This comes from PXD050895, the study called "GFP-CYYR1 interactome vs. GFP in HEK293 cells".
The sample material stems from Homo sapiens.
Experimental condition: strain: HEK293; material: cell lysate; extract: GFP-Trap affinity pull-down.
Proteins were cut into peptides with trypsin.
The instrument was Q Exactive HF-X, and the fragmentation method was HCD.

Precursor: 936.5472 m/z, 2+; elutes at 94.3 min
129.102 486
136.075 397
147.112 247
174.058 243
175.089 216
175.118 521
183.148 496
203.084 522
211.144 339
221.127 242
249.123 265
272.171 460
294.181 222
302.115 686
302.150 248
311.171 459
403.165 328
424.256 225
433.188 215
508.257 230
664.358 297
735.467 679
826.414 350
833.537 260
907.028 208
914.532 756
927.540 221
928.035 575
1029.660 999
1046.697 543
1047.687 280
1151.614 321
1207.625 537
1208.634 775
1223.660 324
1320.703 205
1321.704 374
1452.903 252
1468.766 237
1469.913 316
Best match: (ac)-MQTPVNIPVPVLRLPR
Probability: 90%
Close rivals: none
Theoretical neutral mass: 1871.0815 Da | Mass error: -0.9 ppm | Matched intensity: 49% | Backbone bonds with an ion: 6 of 15 | Source protein: Gem-associated protein 7 (GEMIN7, Q9H840) | Location: 1-16 | Protein's organism: Homo sapiens | Observed mass: 1871.080 Da
Peak identities: y(9)-17 (1029.660), b(2) (302.115), y(13)^2 (735.467), precursor-17^2 (928.035), y(1) (175.118), internal IP-28 (183.148), y(2) (272.171), internal PVN (311.171), b(7) (826.414), internal IP (211.144), b(3) (403.165), y(13) (1469.913), y(7)-17 (833.537), y(13)-17 (1452.903), b(1) (174.058), internal PVNI (424.256), internal PVP (294.181), precursor-18^2 (927.540)